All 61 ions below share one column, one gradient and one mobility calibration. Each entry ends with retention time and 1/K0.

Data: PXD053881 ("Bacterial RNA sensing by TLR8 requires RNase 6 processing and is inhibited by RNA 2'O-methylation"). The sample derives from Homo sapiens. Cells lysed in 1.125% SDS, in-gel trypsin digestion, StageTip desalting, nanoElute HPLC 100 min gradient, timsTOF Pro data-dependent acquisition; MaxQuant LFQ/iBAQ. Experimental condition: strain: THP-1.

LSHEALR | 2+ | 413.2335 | 6.1 min | 0.777
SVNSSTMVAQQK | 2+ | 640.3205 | 10.0 min | 0.929
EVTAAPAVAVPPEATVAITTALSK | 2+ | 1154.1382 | 86.0 min | 1.291
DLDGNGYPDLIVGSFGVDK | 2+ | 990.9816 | 85.0 min | 1.149
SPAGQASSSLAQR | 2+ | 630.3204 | 11.6 min | 0.923
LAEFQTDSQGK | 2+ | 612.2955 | 17.6 min | 0.918
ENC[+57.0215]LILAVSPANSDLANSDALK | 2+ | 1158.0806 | 76.7 min | 1.263
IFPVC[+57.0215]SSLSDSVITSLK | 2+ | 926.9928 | 82.1 min | 1.147
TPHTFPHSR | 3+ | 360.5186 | 5.9 min | 0.701
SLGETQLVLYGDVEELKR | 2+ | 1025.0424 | 71.8 min | 1.238
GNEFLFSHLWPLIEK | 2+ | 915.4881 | 87.9 min | 1.163
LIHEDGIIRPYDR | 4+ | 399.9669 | 32.4 min | 0.745
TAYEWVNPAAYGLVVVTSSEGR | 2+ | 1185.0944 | 87.8 min | 1.266
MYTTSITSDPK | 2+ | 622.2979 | 24.1 min | 0.951
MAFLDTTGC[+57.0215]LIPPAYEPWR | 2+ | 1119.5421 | 88.3 min | 1.226
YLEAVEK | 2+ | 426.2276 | 15.7 min | 0.768
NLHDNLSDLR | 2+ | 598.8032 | 25.0 min | 0.927
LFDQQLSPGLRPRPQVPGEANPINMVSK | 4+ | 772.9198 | 68.7 min | 0.944
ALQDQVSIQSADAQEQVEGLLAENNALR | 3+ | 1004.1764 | 84.9 min | 1.039
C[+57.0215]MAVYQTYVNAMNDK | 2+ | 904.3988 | 63.7 min | 1.091
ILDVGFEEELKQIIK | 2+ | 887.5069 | 85.2 min | 1.190
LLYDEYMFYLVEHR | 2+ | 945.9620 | 85.3 min | 1.211
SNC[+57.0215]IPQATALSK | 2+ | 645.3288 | 28.6 min | 0.928
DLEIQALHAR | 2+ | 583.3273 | 39.2 min | 0.929
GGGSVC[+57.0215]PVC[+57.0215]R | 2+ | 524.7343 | 8.6 min | 0.822
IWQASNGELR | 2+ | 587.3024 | 28.6 min | 0.902
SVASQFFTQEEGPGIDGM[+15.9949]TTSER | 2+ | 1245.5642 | 66.0 min | 1.251
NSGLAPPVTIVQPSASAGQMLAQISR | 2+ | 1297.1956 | 84.7 min | 1.340
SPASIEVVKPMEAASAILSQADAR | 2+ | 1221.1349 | 83.1 min | 1.320
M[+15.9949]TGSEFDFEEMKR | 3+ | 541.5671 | 42.1 min | 0.820
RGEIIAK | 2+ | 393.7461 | 4.6 min | 0.785
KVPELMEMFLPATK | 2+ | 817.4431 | 82.8 min | 1.057
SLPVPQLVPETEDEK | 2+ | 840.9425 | 66.6 min | 1.065
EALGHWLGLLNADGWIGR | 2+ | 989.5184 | 88.1 min | 1.153
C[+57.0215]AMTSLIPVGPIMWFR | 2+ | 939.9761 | 93.0 min | 1.130
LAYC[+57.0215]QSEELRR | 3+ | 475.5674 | 18.0 min | 0.759
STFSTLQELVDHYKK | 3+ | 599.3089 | 70.8 min | 0.825
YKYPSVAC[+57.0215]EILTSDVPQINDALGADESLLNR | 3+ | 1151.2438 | 87.5 min | 1.084
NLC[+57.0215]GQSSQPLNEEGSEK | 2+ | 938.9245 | 19.9 min | 1.088
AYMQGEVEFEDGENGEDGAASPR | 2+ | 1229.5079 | 49.3 min | 1.229
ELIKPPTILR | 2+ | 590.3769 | 51.0 min | 0.939
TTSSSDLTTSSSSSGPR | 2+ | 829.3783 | 10.0 min | 1.051
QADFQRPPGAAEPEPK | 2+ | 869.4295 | 20.9 min | 1.050
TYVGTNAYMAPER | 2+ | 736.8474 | 34.1 min | 0.990
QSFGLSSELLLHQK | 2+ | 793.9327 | 61.6 min | 1.117
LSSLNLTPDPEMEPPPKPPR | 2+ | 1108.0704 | 59.5 min | 1.252
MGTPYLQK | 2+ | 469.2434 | 22.1 min | 0.801
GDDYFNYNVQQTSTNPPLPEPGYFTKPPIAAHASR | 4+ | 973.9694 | 74.1 min | 0.919
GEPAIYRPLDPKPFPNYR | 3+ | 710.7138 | 53.7 min | 0.931
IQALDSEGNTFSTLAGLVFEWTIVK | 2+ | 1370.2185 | 95.3 min | 1.398
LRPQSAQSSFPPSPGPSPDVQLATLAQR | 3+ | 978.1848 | 67.1 min | 1.024
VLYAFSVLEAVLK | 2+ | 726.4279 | 95.0 min | 1.002
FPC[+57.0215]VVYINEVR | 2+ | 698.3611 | 67.8 min | 0.981
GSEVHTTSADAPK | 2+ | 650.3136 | 6.1 min | 0.965
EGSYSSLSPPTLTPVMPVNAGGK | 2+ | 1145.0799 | 73.7 min | 1.253
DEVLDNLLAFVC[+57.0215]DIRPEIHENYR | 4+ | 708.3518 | 93.3 min | 0.883
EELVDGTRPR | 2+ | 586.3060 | 10.2 min | 0.893
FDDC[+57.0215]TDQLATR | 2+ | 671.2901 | 26.9 min | 0.932
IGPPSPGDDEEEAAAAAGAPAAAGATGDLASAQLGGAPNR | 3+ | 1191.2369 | 71.4 min | 1.414
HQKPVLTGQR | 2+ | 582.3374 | 2.7 min | 0.897
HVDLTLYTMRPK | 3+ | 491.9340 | 40.6 min | 0.806